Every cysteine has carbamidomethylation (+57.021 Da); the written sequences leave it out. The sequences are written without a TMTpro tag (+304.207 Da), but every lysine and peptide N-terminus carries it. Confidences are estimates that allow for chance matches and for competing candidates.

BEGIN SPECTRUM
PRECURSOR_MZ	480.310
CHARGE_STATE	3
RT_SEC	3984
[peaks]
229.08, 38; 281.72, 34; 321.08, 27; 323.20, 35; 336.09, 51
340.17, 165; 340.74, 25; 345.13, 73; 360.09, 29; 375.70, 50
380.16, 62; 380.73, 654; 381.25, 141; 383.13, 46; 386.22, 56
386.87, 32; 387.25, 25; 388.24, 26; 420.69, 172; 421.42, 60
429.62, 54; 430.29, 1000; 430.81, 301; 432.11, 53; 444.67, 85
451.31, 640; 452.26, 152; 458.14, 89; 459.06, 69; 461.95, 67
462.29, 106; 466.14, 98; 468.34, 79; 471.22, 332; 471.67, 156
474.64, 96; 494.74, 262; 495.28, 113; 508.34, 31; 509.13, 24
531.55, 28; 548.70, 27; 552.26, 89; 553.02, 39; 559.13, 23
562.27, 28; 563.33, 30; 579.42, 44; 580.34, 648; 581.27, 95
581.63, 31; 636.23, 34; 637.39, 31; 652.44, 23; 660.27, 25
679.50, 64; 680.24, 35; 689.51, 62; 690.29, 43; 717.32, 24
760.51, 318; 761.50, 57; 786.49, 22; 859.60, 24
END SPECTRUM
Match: VATIAVEK (high, 99%)
Modifications: only the fixed ones
Chemical formula: C53[13C]14H117N11[15N]4O18
Calculated mass: 1437.9052 Da
Matched intensity: 57%
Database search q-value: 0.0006
Protein: Broad-specificity linear acyl-CoA dehydrogenase FadE5 (KY5_4145c, A0A291QCH4)
Protein positions: 149-156
Organism: Streptomyces formicae
Stretches of unproven order: V1-I4
What each peak is:
340.17: y3++
380.73: b5++
430.29: b6++
451.31: y1
452.26: y1 isotope
474.64: precursor-H2O+++
494.74: b7++
580.34: y2
581.27: y2 isotope
679.50: y3
689.51: b4
760.51: b5
761.50: b5 isotope
859.60: b6

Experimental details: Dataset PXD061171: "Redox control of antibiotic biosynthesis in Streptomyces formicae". Species of origin: Streptomyces formicae. Enzymatic digestion was performed using trypsin. Instrument: Orbitrap Eclipse, CID. Low-resolution MS/MS; allow 0.5 m/z on fragment masses.